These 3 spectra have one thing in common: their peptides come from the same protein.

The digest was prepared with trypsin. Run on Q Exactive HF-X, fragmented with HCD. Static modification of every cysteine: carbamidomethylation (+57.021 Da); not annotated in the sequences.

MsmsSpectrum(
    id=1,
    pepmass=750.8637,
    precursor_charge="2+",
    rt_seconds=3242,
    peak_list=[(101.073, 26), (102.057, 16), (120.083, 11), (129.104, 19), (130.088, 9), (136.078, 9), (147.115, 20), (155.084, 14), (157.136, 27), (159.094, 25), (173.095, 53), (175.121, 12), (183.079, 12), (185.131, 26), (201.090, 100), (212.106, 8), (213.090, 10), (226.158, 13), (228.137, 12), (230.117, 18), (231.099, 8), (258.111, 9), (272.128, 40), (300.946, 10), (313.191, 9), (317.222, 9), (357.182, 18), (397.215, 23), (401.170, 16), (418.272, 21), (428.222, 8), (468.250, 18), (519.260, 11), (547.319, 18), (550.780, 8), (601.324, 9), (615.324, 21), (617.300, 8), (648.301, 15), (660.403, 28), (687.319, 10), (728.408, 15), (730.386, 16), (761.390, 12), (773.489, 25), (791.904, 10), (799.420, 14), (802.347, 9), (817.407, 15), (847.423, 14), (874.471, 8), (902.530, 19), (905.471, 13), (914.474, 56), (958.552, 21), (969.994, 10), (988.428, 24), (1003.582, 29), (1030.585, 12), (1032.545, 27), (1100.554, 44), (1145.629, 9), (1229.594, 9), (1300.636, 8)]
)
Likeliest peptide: AEAEWN[Deamidated]ALFASYK
P(correct): 98%
Marked peaks: b2 201.090 | y8 914.474 | a2 173.095 | y9 1100.554 | b3 272.128 | int(AL-CO) 157.136 | int(AL) 185.131 | immonium W 159.094 | y3 397.215 | y5 615.324 | y1 147.115 | y1-H2O 129.104 | y4 468.250 | b4 401.170 | immonium E 102.057 | y6 728.408 | b2-H2O 183.079 | immonium F 120.083 | y1-NH3 130.088 | y10 1229.594 | immonium Y 136.078 | y11 1300.636 | y9^2 550.780

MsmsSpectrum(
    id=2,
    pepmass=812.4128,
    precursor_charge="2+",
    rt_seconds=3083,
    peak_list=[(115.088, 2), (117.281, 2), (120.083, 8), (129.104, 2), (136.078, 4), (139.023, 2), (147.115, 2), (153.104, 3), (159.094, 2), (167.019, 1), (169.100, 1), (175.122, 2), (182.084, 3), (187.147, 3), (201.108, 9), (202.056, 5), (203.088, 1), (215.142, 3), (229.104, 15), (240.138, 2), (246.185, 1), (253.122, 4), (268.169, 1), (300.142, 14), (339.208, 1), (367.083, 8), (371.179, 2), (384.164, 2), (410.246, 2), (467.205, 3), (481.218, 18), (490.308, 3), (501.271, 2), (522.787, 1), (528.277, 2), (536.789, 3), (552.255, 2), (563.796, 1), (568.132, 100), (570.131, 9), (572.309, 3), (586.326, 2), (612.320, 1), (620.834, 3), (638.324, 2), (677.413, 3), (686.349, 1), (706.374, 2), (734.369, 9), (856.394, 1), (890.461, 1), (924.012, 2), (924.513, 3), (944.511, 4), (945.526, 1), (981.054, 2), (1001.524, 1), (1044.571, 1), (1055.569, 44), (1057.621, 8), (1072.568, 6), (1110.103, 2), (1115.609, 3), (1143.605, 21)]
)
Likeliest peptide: ANSGHPGLPLGAAPMAY
P(correct): 99%
Marked peaks: b13 1143.605 | y4 481.218 | int(APM) 300.142 | b8 734.369 | b12 1072.568 | b10 944.511 | y2 253.122 | immonium Y 136.078 | b5 467.205 | a13 1115.609 | b13^2 572.309 | b12^2 536.789 | b14^2 620.834 | y1 182.084 | y5 552.255 | int(PLGAA) 410.246 | b12-NH3^2 528.277 | int(AAPM) 371.179 | a8 706.374 | y3 384.164 | b11^2 501.271 | int(AAP) 240.138 | b11 1001.524 | int(PLGA) 339.208 | b13-NH3^2 563.796 | int(PGL) 268.169 | y9 890.461 | b14-NH3^2 612.320 | a12 1044.571 | b15^2 686.349

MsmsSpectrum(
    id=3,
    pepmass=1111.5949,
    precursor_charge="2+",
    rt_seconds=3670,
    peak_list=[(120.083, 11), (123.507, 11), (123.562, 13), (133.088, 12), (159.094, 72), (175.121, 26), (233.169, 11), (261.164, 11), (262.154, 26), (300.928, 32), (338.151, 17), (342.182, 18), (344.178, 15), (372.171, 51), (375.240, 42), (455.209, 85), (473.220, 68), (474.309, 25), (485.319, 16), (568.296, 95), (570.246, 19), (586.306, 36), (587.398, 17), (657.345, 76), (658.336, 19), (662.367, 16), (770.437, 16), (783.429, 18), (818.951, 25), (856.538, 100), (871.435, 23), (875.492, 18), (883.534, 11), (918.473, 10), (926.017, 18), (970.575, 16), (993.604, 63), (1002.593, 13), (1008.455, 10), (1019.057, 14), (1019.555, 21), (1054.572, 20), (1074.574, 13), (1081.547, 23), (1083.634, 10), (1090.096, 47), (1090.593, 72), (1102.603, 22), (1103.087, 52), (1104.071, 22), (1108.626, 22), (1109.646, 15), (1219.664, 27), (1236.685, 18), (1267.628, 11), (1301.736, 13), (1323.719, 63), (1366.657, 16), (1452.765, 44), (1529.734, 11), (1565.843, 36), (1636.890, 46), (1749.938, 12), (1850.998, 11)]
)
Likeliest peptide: [Carbamyl]-AAWTIALESQDHPTALVLSR
P(correct): 90%
Marked peaks: y8 856.538 | b5-H2O 568.296 | b4-H2O 455.209 | b6 657.345 | immonium W 159.094 | b4 473.220 | y9 993.604 | y12 1323.719 | parent-NH3^2 1103.087 | b3 372.171 | y15 1636.890 | y13 1452.765 | y3 375.240 | y14 1565.843 | b5 586.306 | y11-NH3 1219.664 | y1 175.121 | y2 262.154 | y15^2 818.951 | y4 474.309 | y10 1108.626 | y18^2+i 1019.555 | y19^2 1054.572 | y11 1236.685 | y17^2 926.017 | y14^2 783.429 | y16^2 875.492 | y5 587.398 | y12^2 662.367 | b12 1366.657 | b7 770.437 | a3 344.178 | y18^2 1019.057

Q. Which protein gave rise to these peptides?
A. Transketolase (tkt, A0A1D2K664, Brochothrix thermosphacta).

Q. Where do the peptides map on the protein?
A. ANSGHPGLPLGAAPMAY (24-40), AEAEWNALFASYK (306-318), AAWTIALESQDHPTALVLSR (500-519).

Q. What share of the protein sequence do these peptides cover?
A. 50 of 663 residues; coverage 8%.